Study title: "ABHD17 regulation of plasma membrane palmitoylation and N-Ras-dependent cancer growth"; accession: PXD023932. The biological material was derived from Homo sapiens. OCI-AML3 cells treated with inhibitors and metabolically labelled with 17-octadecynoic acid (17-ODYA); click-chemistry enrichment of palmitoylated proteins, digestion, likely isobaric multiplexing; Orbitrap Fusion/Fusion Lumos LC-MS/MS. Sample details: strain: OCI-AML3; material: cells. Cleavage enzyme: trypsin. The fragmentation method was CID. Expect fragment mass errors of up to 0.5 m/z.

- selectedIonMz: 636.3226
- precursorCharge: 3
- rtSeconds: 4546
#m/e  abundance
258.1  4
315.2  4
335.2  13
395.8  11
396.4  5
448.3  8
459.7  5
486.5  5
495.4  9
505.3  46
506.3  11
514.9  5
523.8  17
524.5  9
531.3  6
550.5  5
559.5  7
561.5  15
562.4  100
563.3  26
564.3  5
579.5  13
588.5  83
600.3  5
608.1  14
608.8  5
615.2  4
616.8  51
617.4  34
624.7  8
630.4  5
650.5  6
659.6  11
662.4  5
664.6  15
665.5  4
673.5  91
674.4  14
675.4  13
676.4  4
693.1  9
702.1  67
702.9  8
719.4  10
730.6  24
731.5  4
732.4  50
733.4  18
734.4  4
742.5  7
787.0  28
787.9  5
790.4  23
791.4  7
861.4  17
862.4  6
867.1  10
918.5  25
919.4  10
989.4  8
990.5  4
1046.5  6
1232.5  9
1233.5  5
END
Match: [+229.1629]-TTETGAQQEGIGGLC[+57.0215]R, high
PTMs: a TMT 6/10/11-plex tag on the N-terminus and carbamidomethylation on C15 | Elemental formula: C74[13C]4H132N23[15N]O29S | Theoretical neutral mass: 1905.9417 Da | Share of listed intensity explained: 83% | Protein: Linker for activation of T-cells family member 2 (LAT2, Q9GZY6) | Position in protein: 146-161 | Protein's organism: Homo sapiens | Order taken from the database: T1-T4
Peak labels:
y2 +C[+57.0215]R	335.2
y3 +L	448.3
y4 +G	505.3
y5 +G	562.4
y6 +I	675.4
y7 +G	732.4
y8 +E	861.4
y9 +Q	989.4
y9++	495.4
y10++ +Q	559.5
b4	662.4
b5 +G	719.4
b6 +A	790.4
b6++	395.8
b7 +Q	918.5
b8 +Q	1046.5
b8++	523.8
b9++ +E	588.5
b10 +G	1232.5
b10++	616.8
b11++ +I	673.5
b12++ +G	702.1
b13++ +G	730.6
b14++ +L	787.0
b15++ +C[+57.0215]	867.1
b8-H2O++	514.9
b9-H2O++	579.5
b10-H2O++	608.1
b11-H2O++	664.6
b12-H2O++	693.1
precursor-H2O+++	630.4
y4 iso1	506.3
y5 iso1	563.3
y6 iso1	676.4
y7 iso1	733.4
b6 iso1	791.4
y8 iso1	862.4
b7 iso1	919.4
y9 iso1	990.5
b10 iso1	1233.5